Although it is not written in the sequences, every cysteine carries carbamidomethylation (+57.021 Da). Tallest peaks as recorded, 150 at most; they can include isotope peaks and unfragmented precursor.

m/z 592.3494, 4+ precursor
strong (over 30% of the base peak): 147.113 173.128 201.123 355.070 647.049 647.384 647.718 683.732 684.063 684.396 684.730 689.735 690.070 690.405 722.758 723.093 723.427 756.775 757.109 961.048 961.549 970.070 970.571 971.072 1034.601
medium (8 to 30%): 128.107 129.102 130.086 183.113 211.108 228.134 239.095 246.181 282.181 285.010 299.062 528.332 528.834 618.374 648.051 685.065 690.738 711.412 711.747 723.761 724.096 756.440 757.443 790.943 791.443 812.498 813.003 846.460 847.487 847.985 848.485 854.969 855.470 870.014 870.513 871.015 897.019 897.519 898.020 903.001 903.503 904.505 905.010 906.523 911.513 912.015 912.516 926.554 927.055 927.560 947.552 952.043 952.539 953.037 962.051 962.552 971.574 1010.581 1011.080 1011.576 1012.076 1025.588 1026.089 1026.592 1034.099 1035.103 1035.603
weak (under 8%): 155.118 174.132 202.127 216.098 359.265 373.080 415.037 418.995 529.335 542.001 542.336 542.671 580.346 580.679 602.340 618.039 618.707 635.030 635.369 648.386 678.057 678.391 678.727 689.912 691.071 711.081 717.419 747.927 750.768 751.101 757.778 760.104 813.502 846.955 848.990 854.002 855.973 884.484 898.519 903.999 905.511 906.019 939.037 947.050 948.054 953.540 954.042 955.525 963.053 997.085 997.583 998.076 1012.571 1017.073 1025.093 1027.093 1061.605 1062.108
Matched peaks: 147.113 is y1 | 246.181 is y2 | 359.265 is y3 | 528.332 is y9++ | 812.498 is y14++ | 542.001 is y14+++ | 870.014 is y15++ | 580.346 is y15+++ | 926.554 is y16++ | 618.039 is y16+++ | 970.070 is y17++ | 647.049 is y17+++ | 1034.099 is y18++ | 689.735 is y18+++ | 722.758 is y19+++ | 756.440 is y20+++ | 201.123 is b2 | 129.102 is y1-H2O | 130.086 is y1-NH3 | 961.549 is y17-NH3++ | 1025.093 is y18-H2O++ | 1025.588 is y18-NH3++ | 183.113 is b2-H2O | 282.181 is b3-H2O | 173.128 is a2 | 216.098 is int(QS) | 228.134 is int(VQ) | 174.132 is a2 iso1 | 202.127 is b2 iso1 | 528.834 is y9++ iso1 | 529.335 is y9++ iso2 | 542.336 is y14+++ iso1 | 542.671 is y14+++ iso2 | 580.679 is y15+++ iso1 | 618.374 is y16+++ iso1 | 618.707 is y16+++ iso2 | 647.384 is y17+++ iso1 | 647.718 is y17+++ iso2 | 648.051 is y17+++ iso3 | 690.070 is y18+++ iso1 | 690.405 is y18+++ iso2 | 690.738 is y18+++ iso3 | 723.093 is y19+++ iso1 | 723.427 is y19+++ iso2 | 723.761 is y19+++ iso3 | 756.775 is y20+++ iso1 | 757.109 is y20+++ iso2 | 757.443 is y20+++ iso3 | 813.003 is y14++ iso1 | 813.502 is y14++ iso2 | 870.513 is y15++ iso1 | 871.015 is y15++ iso2 | 927.055 is y16++ iso1 | 927.560 is y16++ iso2 | 962.051 is y17-NH3++ iso1 | 962.552 is y17-NH3++ iso2 | 963.053 is y17-NH3++ iso3 | 970.571 is y17++ iso1 | 971.072 is y17++ iso2 | 971.574 is y17++ iso3 | 1026.089 is y18-NH3++ iso1 | 1026.592 is y18-NH3++ iso2 | 1027.093 is y18-NH3++ iso3 | 1034.601 is y18++ iso1 | 1035.103 is y18++ iso2 | 1035.603 is y18++ iso3
Ranked matches:
- VTVQSLDVVRVDAERNLLLVK, very strong
Modifications: none
Elemental formula: C104H184N30O32
Precursor mass error: -0.3 ppm
Matched intensity: 62%
Neutral mass: 2365.368 Da

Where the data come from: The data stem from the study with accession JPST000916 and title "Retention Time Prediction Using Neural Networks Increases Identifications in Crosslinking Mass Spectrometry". organism=Escherichia coli. The sample: material: Fanconi anaemia monoubiquitin ligase complex; extract: SCX fractionation; fraction: SCX 25 to 28. Digest: trypsin. Data were collected on Q Exactive.